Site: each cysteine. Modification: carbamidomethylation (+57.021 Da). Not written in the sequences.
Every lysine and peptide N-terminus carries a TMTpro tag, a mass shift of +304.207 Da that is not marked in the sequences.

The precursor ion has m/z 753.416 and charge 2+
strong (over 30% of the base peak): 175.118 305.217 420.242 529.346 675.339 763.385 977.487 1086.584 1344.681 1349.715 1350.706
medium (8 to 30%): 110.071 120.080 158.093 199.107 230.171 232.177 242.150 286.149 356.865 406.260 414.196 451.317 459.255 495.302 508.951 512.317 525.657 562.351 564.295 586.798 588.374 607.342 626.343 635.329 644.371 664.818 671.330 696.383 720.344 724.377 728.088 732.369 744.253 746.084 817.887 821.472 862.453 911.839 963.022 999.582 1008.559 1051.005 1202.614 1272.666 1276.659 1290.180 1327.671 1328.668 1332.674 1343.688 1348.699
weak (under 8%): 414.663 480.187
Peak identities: y1-NH3 (158.093); y1 (175.118); y2-NH3 (286.149); internal AQVD (414.196); b1 (420.242); y4-NH3 (512.317); y4 (529.346); b3 (564.295); b4 (635.329); y5 (644.371); b5 (763.385); b6 (862.453); b7 (977.487); y10 (1086.584)
Best candidate: DSGAQVDLLQR
Estimated confidence: 99%
Other contenders: nothing close
Modifications: only the fixed ones
Chemical formula: C57[13C]7H109N17[15N]2O22
Calculated monoisotopic mass: 1504.8170 Da
Cleavages seen: 7 of 10
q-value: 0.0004
Organism: Homo sapiens
Observed mass: 1504.817 Da
Residues whose order the peaks leave open: S2-G3, L8-Q10

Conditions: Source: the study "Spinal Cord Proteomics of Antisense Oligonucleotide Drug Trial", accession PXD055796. The sample originates from Homo sapiens. Sample conditions: run type: fraction series; material: spinal cord tissue; extract: high-pH reversed-phase peptide fraction; fraction: 55. Protein cleavage by trypsin. MS instrument: Orbitrap Astral | fragmentation: HCD.